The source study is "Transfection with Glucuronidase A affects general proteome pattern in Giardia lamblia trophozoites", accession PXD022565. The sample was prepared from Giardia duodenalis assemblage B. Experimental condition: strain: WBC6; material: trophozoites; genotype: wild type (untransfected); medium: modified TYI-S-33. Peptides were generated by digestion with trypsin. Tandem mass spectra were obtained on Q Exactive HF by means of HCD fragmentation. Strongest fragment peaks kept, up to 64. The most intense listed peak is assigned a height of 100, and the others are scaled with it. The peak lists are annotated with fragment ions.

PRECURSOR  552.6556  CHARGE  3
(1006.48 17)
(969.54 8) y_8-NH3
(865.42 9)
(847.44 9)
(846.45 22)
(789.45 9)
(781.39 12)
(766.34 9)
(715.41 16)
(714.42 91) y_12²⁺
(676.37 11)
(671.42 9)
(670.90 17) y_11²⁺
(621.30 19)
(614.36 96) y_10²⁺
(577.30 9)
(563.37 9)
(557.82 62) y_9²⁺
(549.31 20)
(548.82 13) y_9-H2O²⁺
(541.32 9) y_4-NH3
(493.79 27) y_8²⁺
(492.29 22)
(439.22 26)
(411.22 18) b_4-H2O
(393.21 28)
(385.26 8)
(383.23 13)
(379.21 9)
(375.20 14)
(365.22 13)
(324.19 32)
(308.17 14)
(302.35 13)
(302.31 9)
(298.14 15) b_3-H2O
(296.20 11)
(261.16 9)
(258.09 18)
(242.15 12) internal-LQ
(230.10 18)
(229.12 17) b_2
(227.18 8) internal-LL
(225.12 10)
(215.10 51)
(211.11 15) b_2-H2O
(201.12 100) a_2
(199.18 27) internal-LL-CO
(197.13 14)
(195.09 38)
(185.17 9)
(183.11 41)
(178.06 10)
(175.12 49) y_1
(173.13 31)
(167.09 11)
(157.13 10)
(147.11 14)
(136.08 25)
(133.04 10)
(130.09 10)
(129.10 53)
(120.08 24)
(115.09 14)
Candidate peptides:
#1 EVSLLQSEVINLRR - 0.90
Mods: none; Calculated mass: 1654.9366 Da; Precursor error: +5.0 ppm; Source protein: non-specific serine/threonine protein kinase (QR46_3555, A0A132NQZ6); Species: Giardia duodenalis; Precursor neutral mass: 1654.945 Da; Order taken from the database: E1-V2, S7-R13